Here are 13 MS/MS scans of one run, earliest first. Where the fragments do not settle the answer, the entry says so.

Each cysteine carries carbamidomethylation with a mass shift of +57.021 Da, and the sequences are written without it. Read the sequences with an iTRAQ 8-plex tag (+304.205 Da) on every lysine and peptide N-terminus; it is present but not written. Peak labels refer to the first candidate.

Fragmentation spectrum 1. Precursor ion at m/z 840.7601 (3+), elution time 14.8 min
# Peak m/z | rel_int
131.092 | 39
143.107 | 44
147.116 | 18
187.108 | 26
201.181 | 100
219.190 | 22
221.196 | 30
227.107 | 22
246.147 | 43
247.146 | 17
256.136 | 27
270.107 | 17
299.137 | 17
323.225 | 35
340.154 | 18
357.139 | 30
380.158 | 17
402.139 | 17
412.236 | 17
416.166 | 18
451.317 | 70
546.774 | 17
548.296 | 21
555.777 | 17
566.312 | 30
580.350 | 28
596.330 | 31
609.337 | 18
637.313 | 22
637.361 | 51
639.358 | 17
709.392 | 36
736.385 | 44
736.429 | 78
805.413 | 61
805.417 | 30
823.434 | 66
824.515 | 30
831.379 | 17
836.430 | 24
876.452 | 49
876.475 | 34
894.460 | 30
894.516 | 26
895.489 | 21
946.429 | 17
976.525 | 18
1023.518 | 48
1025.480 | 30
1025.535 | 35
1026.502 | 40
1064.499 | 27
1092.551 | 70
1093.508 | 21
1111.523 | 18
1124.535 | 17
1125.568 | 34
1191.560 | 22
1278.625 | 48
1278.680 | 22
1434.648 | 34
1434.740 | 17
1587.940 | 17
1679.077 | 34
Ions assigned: [(451.32, "y1"), (580.35, "y2"), (709.39, "y3"), (1025.48, "y6"), (1064.50, "y18++"), (566.31, "b3"), (823.43, "b6"), (894.46, "b7"), (1023.52, "b8"), (548.30, "b3-H2O"), (805.42, "b6-H2O"), (876.48, "b7-H2O"), (1092.55, "b9-H2O"), (1278.63, "b11-H2O")]
First choice: SSSAVSAESVSVVSNDEEK isolated at M+1
Probability: 90%
Measured neutral mass: 2519.258 Da (M+1 peak)

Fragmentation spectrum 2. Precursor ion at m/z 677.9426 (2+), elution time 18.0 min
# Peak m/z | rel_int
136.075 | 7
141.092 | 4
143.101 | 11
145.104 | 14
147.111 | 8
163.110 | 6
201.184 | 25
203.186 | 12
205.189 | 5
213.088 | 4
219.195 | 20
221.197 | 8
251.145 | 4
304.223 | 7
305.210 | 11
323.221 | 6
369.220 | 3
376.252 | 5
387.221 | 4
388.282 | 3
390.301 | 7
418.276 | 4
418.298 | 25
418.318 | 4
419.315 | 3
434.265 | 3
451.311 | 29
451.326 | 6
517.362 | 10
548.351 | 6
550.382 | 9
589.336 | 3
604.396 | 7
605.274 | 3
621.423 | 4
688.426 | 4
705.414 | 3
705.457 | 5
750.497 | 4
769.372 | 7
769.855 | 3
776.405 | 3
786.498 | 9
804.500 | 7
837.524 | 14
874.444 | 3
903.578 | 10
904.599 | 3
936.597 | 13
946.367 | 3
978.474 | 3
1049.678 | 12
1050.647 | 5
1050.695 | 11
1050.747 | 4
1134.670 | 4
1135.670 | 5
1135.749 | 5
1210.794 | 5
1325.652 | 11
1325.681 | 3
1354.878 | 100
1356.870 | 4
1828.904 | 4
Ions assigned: [(451.31, "y1"), (550.38, "y2"), (750.50, "y4"), (837.52, "y5"), (936.60, "y6"), (418.30, "b1"), (517.36, "b2"), (604.40, "b3"), (705.46, "b4"), (804.50, "b5"), (903.58, "b6"), (786.50, "b5-H2O"), (390.30, "a1"), (387.22, "internal-VSTV"), (305.21, "intact tag")]
First choice: LVSTVVK isolated at M+1
Probability: 65%
Competing matches: IVSTVVK isolated at M+1 (prob. 30%)
Measured neutral mass: 1353.871 Da (M+1 peak)

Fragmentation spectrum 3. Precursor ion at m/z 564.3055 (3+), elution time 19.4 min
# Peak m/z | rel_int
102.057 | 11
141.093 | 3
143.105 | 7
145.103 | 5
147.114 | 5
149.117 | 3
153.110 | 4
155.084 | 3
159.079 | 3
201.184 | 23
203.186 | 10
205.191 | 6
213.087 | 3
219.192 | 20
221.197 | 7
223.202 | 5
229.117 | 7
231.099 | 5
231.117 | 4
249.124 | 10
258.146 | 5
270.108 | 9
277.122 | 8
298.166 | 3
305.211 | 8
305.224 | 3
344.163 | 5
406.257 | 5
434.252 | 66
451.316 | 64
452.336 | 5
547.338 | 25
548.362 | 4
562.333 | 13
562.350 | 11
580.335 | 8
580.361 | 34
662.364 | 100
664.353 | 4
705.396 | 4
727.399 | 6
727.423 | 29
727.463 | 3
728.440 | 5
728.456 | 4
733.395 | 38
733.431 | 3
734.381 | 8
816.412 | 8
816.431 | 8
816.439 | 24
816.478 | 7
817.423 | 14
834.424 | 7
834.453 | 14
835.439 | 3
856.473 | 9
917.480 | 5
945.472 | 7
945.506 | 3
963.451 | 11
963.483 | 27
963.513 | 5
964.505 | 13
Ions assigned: [(451.32, "y1"), (580.36, "y2"), (727.42, "y3"), (856.47, "y4"), (434.25, "b1"), (547.34, "b2"), (662.36, "b3"), (733.40, "b4"), (834.45, "b5"), (963.48, "b6"), (562.35, "y2-H2O"), (816.44, "b5-H2O"), (945.47, "b6-H2O"), (406.26, "a1"), (229.12, "internal-LD"), (305.21, "intact tag")]
First choice: ELDATEFEK isolated at M+1
Probability: 99%
Measured neutral mass: 1689.895 Da (M+1 peak)

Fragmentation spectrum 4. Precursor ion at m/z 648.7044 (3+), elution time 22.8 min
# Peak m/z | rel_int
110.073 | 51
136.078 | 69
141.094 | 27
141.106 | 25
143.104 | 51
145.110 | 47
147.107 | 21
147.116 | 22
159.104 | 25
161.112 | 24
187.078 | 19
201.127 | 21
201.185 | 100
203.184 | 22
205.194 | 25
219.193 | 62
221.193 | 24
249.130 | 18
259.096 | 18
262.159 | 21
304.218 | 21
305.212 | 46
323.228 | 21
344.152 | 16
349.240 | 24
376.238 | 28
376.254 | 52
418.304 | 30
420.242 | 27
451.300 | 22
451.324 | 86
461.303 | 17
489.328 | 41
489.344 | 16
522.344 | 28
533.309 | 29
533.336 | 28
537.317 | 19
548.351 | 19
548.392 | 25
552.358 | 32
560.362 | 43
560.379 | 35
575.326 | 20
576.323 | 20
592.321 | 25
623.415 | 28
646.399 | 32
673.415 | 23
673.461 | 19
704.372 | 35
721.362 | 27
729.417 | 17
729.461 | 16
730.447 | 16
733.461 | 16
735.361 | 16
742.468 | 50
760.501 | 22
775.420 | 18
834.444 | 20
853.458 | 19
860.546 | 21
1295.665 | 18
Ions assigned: [(451.32, "y1"), (623.42, "y3"), (420.24, "y5++"), (592.32, "y9++"), (376.25, "b1"), (489.33, "b2"), (560.38, "b3"), (673.46, "b4"), (760.50, "b5"), (742.47, "b5-H2O")]
First choice: ALALSLGSSSETAK isolated at M+1
Probability: 99%
Measured neutral mass: 1943.091 Da (M+1 peak)

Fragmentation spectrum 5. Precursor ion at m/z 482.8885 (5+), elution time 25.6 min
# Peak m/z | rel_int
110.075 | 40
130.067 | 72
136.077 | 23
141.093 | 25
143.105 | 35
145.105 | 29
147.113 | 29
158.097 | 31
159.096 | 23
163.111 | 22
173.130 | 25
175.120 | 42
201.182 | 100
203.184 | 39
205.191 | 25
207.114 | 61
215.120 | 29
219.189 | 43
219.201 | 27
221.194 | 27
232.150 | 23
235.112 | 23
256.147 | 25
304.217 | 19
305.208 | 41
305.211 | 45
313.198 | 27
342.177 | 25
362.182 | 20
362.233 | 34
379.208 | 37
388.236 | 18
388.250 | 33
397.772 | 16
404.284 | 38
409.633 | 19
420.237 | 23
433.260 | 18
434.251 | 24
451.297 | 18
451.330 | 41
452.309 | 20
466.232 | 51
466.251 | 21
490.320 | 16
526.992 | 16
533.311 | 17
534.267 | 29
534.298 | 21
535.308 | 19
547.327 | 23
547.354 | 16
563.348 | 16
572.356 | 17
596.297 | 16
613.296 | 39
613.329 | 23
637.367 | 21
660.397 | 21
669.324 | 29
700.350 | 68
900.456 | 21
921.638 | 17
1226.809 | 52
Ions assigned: [(175.12, "y1"), (379.21, "y3"), (466.23, "y4"), (700.35, "y6"), (900.46, "y8"), (362.23, "b1"), (397.77, "b2++"), (362.18, "y3-NH3"), (305.21, "intact tag")]
First choice: GKKPWSLSFSFGR isolated at M+1
Probability: 99%
Measured neutral mass: 2409.406 Da (M+1 peak)

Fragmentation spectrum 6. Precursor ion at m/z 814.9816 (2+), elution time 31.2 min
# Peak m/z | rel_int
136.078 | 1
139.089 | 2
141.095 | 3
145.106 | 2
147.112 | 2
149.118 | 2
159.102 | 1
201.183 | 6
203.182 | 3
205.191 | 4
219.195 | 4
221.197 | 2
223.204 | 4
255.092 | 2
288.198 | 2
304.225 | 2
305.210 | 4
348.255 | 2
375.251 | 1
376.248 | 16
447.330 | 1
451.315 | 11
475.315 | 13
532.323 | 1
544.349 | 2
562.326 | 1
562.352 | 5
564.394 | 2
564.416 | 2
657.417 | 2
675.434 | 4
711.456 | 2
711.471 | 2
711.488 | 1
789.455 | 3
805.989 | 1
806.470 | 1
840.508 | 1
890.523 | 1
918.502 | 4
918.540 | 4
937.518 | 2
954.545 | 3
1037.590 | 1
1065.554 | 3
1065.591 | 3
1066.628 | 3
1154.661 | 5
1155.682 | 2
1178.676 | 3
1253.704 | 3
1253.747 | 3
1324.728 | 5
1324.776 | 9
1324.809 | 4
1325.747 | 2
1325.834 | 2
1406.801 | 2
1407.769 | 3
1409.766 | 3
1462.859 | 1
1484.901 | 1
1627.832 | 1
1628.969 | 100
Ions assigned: [(451.32, "y1"), (564.39, "y2"), (711.47, "y3"), (840.51, "y4"), (954.55, "y5"), (1154.66, "y7"), (1253.75, "y8"), (376.25, "b1"), (475.32, "b2"), (562.35, "b3"), (675.43, "b4"), (918.50, "b6"), (1065.59, "b7"), (1178.68, "b8"), (937.52, "y5-NH3"), (544.35, "b3-H2O"), (657.42, "b4-H2O"), (348.26, "a1"), (447.33, "a2"), (890.52, "a6"), (1037.59, "a7"), (805.99, "parent-H2O++"), (806.47, "parent-NH3++"), (1628.97, "parent"), (305.21, "intact tag")]
First choice: AVSINEFLK
Probability: 99%
Protein: Hyaluronan/mRNA-binding protein domain-containing protein (Ahy_B04g073447, A0A444ZQE9)
Measured neutral mass: 1627.949 Da

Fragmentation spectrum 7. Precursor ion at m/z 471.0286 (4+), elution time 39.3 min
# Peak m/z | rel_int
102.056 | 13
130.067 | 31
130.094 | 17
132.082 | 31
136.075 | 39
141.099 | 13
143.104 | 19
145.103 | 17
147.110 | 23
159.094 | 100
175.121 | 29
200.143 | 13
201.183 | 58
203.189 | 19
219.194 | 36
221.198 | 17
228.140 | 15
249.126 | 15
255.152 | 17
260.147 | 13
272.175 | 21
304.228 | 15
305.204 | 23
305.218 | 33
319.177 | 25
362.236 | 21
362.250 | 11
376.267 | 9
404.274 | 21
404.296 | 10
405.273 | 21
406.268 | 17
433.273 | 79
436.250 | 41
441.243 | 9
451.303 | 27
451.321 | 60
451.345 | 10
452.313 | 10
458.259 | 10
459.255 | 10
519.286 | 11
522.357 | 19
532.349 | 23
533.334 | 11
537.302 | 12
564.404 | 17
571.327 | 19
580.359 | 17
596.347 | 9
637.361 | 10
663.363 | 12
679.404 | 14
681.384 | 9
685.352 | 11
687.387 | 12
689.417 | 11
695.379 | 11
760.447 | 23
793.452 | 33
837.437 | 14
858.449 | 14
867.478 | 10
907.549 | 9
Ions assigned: [(451.32, "y1"), (564.40, "y2"), (596.35, "y8++"), (404.27, "b1"), (689.42, "b4"), (760.45, "b5"), (102.06, "immonium E"), (159.09, "immonium W")]
First choice: VIDGAIGAEWLK isolated at M+1
Probability: 55%
Measured neutral mass: 1880.085 Da (M+1 peak)

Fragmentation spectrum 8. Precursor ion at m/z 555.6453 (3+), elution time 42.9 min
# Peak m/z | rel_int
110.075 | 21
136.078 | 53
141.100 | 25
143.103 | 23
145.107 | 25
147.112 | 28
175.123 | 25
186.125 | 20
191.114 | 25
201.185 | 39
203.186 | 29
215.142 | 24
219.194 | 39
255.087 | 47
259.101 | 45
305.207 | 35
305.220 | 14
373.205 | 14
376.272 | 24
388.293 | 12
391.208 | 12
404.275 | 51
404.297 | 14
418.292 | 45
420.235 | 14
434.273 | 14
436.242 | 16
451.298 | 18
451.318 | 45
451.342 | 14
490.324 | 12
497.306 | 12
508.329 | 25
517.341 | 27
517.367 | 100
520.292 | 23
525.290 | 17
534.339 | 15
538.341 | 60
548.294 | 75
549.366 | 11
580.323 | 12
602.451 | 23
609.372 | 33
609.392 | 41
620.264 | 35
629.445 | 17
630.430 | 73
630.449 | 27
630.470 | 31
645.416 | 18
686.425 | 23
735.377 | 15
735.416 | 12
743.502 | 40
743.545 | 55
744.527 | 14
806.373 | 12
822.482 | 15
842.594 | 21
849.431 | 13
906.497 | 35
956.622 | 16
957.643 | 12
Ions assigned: [(686.43, "y6"), (906.50, "y8"), (548.29, "b2"), (136.08, "immonium Y")]
First choice: ENPLGYAVELVR isolated at M+1
Probability: 35%
Competing matches: VLETHDGASK (prob. 10%)
Measured neutral mass: 1663.914 Da (M+1 peak)

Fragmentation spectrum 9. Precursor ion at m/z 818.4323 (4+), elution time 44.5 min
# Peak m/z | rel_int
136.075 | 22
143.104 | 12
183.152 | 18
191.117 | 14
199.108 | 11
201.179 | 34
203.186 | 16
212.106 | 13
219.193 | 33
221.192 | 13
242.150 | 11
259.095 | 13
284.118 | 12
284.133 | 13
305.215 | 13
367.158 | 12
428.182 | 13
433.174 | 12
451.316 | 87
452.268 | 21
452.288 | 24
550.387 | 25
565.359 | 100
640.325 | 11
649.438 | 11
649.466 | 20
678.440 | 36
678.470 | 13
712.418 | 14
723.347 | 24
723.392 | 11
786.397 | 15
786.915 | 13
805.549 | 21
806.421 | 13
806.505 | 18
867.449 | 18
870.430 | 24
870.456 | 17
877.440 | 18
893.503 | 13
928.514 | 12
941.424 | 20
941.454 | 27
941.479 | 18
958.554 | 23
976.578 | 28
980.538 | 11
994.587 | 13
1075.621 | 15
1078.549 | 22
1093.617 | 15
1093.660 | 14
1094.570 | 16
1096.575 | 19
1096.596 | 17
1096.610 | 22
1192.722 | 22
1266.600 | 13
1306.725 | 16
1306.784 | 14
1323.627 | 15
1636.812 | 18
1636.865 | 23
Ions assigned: [(451.32, "y1"), (550.39, "y2"), (649.47, "y3"), (805.55, "y5"), (870.43, "b5"), (941.48, "b6"), (1323.63, "b10-H2O"), (136.08, "immonium Y"), (305.22, "intact tag")]
First choice: M(ox)EAAFAPTDSPLPTIPGYDVAGVVVK isolated at M+1
Probability: 60%
Measured neutral mass: 3269.700 Da (M+1 peak)

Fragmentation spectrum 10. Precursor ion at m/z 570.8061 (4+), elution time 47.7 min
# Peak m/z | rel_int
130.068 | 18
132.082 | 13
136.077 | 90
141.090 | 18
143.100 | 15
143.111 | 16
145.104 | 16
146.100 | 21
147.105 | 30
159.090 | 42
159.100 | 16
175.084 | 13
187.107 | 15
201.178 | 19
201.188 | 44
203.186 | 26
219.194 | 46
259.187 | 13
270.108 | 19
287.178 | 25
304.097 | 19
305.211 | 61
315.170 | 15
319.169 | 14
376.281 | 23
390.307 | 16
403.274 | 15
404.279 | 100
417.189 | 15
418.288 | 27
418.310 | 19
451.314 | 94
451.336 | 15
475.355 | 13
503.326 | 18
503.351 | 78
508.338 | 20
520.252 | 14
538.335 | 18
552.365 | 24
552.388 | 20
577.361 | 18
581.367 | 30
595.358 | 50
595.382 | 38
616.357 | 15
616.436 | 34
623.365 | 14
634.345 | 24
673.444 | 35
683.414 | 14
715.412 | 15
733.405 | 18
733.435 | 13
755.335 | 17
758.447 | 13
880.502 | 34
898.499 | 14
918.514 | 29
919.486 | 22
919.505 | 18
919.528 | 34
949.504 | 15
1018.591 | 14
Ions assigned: [(451.31, "y1"), (508.34, "y2"), (623.37, "y3"), (898.50, "y6"), (418.29, "b1"), (581.37, "b2"), (880.50, "b5"), (390.31, "a1"), (136.08, "immonium Y"), (159.09, "immonium W"), (305.21, "intact tag")]
First choice: IYIEGSLWDGFADGK isolated at M+1
Probability: 99%
Measured neutral mass: 2279.195 Da (M+1 peak)

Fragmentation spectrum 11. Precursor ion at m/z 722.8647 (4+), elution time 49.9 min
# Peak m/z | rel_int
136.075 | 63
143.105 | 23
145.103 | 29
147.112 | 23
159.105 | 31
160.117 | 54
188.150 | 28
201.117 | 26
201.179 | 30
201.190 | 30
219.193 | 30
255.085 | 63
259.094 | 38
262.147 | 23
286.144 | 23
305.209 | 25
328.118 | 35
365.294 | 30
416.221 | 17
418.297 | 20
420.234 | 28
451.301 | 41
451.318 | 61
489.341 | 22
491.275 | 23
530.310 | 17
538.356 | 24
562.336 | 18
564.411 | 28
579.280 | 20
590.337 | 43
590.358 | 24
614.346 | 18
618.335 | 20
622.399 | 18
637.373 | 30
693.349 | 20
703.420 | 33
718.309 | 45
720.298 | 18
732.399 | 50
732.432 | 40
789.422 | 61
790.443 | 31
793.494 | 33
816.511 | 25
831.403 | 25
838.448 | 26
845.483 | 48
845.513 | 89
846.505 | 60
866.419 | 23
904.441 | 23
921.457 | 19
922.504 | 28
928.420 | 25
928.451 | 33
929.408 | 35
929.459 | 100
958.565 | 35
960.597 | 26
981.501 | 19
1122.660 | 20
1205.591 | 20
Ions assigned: [(579.28, "y5"), (789.42, "y7"), (904.44, "y8"), (693.35, "y12++"), (420.23, "b1"), (491.28, "b2"), (590.34, "b3"), (703.42, "b4"), (816.51, "b5"), (562.34, "a3"), (136.08, "immonium Y"), (305.21, "intact tag")]
First choice: DAVILGSTNPDDWPVVDPLPSYGR isolated at M+1
Probability: 55%
Competing matches: DAVILGSTN(deam)PDDWPVVDPLPSYGR (prob. 30%)
Measured neutral mass: 2887.430 Da (M+1 peak)

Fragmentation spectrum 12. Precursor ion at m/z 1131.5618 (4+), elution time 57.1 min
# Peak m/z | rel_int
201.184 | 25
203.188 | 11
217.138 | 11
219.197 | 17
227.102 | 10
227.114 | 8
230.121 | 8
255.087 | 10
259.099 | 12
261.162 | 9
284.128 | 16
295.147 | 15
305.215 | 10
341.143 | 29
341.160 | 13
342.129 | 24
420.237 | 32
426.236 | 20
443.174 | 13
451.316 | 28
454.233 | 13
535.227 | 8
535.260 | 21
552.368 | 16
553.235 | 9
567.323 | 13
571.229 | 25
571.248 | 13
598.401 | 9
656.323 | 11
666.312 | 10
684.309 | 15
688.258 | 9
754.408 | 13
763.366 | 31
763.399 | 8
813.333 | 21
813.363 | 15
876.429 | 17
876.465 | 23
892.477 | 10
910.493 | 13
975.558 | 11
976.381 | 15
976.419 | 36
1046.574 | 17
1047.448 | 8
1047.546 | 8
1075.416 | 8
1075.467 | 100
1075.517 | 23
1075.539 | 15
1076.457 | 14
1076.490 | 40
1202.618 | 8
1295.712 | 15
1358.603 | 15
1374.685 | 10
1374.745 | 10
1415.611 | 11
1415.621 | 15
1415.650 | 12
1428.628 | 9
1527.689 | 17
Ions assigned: [(451.32, "y1"), (552.37, "y2"), (1295.71, "y11"), (1202.62, "y22++"), (420.24, "b1"), (813.36, "b4"), (976.42, "b5"), (1358.60, "b9"), (1415.62, "b10"), (305.22, "intact tag")]
First choice: DYN(deam)DYVPADGIIFFIAPEDTQIPAGSIGGGTLGVSDTK
Probability: 55%
Measured neutral mass: 4522.218 Da

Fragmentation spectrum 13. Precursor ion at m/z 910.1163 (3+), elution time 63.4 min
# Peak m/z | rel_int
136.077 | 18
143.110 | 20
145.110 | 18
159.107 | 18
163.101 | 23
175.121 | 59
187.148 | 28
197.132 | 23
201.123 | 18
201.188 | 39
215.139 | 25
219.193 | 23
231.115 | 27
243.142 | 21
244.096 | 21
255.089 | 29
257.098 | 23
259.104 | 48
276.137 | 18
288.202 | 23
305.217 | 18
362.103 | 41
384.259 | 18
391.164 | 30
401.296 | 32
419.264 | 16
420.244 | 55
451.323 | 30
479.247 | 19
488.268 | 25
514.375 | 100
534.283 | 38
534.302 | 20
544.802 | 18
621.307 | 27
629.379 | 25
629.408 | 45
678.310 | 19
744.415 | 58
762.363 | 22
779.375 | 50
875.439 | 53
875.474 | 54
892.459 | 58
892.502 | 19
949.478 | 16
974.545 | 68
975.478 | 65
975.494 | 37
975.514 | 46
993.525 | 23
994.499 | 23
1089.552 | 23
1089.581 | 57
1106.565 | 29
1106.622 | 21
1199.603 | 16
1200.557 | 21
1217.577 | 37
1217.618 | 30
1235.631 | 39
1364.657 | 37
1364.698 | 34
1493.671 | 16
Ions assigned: [(175.12, "y1"), (288.20, "y2"), (514.38, "y4"), (629.41, "y5"), (744.42, "y6"), (875.47, "y7"), (974.55, "y8"), (1089.55, "y9"), (1217.62, "y10"), (975.49, "y16++"), (420.24, "b1"), (534.28, "b2"), (621.31, "b3"), (779.38, "b5"), (892.46, "b6"), (993.53, "b7"), (1235.63, "b9"), (1364.70, "b10"), (384.26, "y3-NH3"), (1199.60, "y10-H2O"), (762.36, "b5-NH3"), (875.44, "b6-NH3"), (975.51, "b7-H2O"), (1089.58, "b8-NH3"), (215.14, "internal-TL"), (231.12, "internal-VM"), (259.10, "internal-NSG"), (276.14, "internal-FQ"), (362.10, "internal-MDD"), (391.16, "internal-FQD")]
First choice: N(deam)NSGTLTLEEFQDVMDDILLR
Probability: 40%
Competing matches: N(deam)NSGTLTIEEFQDVMDDILLR (prob. 40%); NN(deam)SGTLTLEEFQDVMDDILLR (prob. 20%)
Measured neutral mass: 2727.327 Da

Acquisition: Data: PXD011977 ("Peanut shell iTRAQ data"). The sample was sourced from Arachis hypogaea. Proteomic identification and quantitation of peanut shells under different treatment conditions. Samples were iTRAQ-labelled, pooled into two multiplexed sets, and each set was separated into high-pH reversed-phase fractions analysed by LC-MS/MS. Sample conditions: run type: fraction series; material: shell; extract: high-pH reversed-phase peptide fraction; itraq channels: mixed treatment conditions. The proteins had been digested by trypsin. Instrument used: TripleTOF 5600.